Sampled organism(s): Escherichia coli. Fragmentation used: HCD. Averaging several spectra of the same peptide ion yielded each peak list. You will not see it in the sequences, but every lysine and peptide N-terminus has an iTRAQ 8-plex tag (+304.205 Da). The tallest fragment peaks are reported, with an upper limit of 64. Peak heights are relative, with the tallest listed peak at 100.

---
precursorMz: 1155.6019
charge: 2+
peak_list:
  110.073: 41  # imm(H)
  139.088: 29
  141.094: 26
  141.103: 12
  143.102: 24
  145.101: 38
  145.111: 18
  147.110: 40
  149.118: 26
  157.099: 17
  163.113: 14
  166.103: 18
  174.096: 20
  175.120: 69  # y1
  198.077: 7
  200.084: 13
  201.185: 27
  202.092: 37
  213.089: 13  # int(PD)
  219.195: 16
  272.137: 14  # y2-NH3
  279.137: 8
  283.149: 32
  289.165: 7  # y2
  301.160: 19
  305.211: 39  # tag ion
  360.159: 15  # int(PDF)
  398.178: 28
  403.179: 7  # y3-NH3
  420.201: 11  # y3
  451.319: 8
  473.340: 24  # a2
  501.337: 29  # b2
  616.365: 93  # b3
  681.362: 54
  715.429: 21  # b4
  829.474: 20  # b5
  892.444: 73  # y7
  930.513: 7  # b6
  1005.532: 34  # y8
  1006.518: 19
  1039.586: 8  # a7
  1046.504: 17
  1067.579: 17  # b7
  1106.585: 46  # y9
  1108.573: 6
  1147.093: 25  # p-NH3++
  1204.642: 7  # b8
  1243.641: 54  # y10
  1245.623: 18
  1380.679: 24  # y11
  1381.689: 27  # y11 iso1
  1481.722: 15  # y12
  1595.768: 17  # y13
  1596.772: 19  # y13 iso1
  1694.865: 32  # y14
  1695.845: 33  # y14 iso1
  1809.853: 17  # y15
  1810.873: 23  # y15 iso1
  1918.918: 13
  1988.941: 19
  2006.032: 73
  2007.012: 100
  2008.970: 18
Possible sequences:
1) PVDVNTHHTLPDFIMNR - very high, 99%
Modifications: only the fixed ones | Molecular formula: C95[13C]7H160N29[15N]O29S | Cleavages seen: 12 of 16 | Organism: Escherichia coli